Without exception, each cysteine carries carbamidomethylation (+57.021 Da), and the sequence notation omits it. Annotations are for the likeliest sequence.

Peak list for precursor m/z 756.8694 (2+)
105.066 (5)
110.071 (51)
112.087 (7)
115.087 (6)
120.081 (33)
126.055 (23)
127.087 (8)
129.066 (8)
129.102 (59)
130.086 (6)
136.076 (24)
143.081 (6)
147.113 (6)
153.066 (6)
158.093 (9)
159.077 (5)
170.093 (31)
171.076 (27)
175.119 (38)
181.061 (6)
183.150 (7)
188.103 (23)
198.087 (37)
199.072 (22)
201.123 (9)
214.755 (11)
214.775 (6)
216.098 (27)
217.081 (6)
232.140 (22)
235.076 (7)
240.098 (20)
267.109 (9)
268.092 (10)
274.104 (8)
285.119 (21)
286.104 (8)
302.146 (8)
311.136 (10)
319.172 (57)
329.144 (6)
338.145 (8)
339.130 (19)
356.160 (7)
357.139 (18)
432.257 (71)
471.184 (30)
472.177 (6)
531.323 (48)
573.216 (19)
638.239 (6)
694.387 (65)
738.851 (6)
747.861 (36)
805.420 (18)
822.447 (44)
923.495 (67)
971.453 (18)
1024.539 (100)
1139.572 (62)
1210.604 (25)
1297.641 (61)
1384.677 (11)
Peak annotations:
R-NH3 immonium: 112.087
Y immonium: 136.076
y1-NH3: 158.093
int. SA: 159.077
y1: 175.119
a2: 188.103
b2-H2O: 198.087
b2-NH3: 199.072
int. LS: 201.123
b2: 216.098
int. DT: 217.081
y2: 232.140
int. SAD: 274.104
b3-H2O: 285.119
b3-NH3: 286.104
y3-NH3: 302.146
y3: 319.172
b4-H2O: 356.160
b4-NH3: 357.139
y4: 432.257
b5-H2O: 471.184
y5: 531.323
b6-NH3: 573.216
y6: 694.387
parent-H2O++: 747.861
y7-NH3: 805.420
y7: 822.447
y8: 923.495
y9: 1024.539
y10: 1139.572
y11: 1210.604
y12: 1297.641
y13: 1384.677
Hits: {"QSSADTTQYVLSGR": "99%"}
Mods: none
Mass error: +1.7 ppm
Matched intensity: 70%
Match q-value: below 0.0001
Neutral mass: 1511.724 Da
Order not fixed by the main ion series: none

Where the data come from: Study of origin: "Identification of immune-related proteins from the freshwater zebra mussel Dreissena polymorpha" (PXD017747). organism=Dreissena polymorpha. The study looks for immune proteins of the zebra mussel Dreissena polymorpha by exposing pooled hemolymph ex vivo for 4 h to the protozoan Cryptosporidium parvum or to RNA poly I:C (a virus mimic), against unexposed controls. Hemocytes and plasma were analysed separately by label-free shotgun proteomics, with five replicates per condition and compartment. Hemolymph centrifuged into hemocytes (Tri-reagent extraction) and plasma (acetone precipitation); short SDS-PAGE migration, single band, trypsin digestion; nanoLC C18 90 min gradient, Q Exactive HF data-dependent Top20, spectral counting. Proteins were subjected to digestion with trypsin. Mass spectrometer: Q Exactive HF.